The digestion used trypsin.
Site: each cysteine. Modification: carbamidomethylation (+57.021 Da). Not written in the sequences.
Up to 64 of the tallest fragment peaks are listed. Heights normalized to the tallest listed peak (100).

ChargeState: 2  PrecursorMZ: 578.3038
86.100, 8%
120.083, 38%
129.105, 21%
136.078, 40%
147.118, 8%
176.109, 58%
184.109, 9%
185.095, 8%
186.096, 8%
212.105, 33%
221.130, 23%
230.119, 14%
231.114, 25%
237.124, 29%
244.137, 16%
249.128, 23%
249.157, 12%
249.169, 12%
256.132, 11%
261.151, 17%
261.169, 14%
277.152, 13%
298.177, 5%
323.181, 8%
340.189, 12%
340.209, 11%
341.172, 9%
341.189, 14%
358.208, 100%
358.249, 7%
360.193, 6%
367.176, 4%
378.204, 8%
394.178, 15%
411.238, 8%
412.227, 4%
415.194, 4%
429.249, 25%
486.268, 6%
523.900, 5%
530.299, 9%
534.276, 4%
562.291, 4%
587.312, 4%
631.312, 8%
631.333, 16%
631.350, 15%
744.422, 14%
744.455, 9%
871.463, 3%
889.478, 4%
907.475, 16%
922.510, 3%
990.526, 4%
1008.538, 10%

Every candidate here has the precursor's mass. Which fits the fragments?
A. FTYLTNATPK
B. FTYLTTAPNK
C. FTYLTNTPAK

Result: B, FTYLTTAPNK.

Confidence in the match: 99%
Peak annotations: imm(F) at 120.08, imm(Y) at 136.08, a(2) at 221.13, b(2)-H2O at 231.11, b(2) at 249.13, internal YL-CO at 249.16, y(2) at 261.15, internal YL at 277.15, y(3) at 358.21, internal TYL-H2O at 360.19, internal TYL at 378.20, b(3)-H2O at 394.18, y(4)-NH3 at 412.23, y(4) at 429.25, y(5) at 530.30, y(6) at 631.33, y(7) at 744.42, y(8)-H2O at 889.48, y(8) at 907.48, y(9)-H2O at 990.53, y(9) at 1008.54